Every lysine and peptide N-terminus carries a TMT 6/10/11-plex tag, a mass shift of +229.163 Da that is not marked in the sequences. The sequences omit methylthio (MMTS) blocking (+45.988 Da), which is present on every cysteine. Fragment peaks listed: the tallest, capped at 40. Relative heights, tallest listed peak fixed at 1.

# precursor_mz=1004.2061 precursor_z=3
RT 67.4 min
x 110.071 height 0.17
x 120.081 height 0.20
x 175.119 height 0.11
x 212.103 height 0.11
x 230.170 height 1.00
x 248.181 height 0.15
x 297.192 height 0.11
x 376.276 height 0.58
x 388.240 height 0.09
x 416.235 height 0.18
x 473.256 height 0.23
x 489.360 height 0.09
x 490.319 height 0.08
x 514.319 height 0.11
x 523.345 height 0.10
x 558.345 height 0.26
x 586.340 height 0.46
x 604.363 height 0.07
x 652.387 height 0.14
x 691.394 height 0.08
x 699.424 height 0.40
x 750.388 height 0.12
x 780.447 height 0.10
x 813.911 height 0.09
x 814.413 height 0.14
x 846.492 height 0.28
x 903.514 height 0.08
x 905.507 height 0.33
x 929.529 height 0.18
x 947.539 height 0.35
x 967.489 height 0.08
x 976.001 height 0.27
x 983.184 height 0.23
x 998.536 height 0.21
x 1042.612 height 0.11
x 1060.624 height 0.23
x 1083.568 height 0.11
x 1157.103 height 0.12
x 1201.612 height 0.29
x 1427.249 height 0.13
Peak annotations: imm. F (120.081), int(PN) (212.103), tag ion (230.170), y1 (376.276), a2 (388.240), b2 (416.235), b3 (473.256), y2 (490.319), a4 (558.345), b4 (586.340), y3 (604.363), y4 (691.394), b5 (699.424), y13(2+) (813.911), y13(2+) isotope (814.413), b6 (846.492), b16(2+) (905.507), b7-H2O (929.529), b7 (947.539), y17-NH3(2+) (967.489), y17(2+) (976.001), precursor-NH3(3+) (998.536), b8-H2O (1042.612), b8 (1060.624), y9 (1201.612)
Peptide candidates:
1. GEGILFTLPGGIPGRDPNANNSNNK (0.99)
Modified residues: only the fixed ones; Elemental formula: C125[13C]8H214N36[15N]2O41; Share of listed intensity explained: 77%; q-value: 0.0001; Neutral mass: 3009.596 Da

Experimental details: The biological material was derived from Mus musculus. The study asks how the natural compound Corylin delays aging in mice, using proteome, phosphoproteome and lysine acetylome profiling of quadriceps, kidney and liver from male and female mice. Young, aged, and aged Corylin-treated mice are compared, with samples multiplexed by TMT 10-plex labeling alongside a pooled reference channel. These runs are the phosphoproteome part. The digest was prepared with trypsin. Instrument = Orbitrap Fusion Lumos.